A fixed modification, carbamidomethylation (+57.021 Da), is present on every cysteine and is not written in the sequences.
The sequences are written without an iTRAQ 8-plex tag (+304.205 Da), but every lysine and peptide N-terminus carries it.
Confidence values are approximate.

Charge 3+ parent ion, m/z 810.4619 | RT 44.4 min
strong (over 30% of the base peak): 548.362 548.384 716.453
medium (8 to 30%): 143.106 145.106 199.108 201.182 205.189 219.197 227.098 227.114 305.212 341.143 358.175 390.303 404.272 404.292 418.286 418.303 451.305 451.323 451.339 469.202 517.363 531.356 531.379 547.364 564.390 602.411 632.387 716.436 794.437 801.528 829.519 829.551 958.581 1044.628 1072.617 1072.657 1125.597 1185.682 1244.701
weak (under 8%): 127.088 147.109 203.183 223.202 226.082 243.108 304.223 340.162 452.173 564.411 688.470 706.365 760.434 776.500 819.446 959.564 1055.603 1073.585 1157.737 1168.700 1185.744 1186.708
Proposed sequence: LLANIENIPENQLDPK
Certainty: almost certain
PTMs: only the fixed ones; Elemental formula: C94[13C]14H181N27[15N]2O33; Monoisotopic mass: 2428.3787 Da; Mass error: -6.1 ppm; Bonds covered: 10 of 15; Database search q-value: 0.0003; Measured neutral mass: 2428.364 Da; Order not shown by the fragments: P9-D14
Assigned peaks: cleaved tag (305.212) | int. PEN (341.143) | a1 (390.303) | b1 (418.303) | y1 (451.323) | int. PENQ (469.202) | b2 (531.379) | y2 (548.362) | b3 (602.411) | b4 (716.453) | b5 (829.551) | b6 (958.581) | a7 (1044.628) | b7-NH3 (1055.603) | b7 (1072.617) | b8-NH3 (1168.700) | y8 (1244.701)

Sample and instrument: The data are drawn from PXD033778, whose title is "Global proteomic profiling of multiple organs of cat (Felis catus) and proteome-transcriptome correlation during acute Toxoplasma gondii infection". In terms of species, the sample is from Felis catus. Conditions of this sample: time: 7 days post-infection. Digestion was done with trypsin. The measurements were made on TripleTOF 5600.